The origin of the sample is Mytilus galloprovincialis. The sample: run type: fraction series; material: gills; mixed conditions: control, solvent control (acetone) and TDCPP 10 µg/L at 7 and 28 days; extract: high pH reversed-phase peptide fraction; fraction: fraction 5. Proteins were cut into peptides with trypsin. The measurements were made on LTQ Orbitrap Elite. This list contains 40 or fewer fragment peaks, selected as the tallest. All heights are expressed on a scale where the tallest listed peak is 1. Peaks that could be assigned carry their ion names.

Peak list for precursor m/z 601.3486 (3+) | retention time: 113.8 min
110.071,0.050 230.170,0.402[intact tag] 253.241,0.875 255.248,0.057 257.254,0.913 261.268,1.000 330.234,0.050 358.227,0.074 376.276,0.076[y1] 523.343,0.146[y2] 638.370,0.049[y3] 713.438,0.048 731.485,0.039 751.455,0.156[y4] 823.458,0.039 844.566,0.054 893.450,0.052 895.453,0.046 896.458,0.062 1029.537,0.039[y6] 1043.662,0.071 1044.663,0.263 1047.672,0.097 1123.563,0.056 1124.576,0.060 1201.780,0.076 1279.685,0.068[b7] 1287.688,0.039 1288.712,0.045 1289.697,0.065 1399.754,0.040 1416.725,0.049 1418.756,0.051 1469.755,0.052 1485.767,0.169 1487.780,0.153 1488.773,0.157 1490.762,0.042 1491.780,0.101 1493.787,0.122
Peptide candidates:
* [TMT6plex]-EGK[TMT6plex]YDLDFK[TMT6plex], 90%
Modifications: a TMT 6/10/11-plex tag on the N-terminus, a TMT 6/10/11-plex tag on K3 and a TMT 6/10/11-plex tag on K9 | Molecular formula: C75[13C]12H135N14[15N]3O23 | Theoretical neutral mass: 1801.0230 Da | Precursor mass error: +0.5 ppm | Share of listed intensity explained: 16% | Source protein: Enolase (MGAL_10B060766, A0A8B6C2P9) | Residues: 254-262 | Organism: Mytilus galloprovincialis | Neutral mass: 1801.024 Da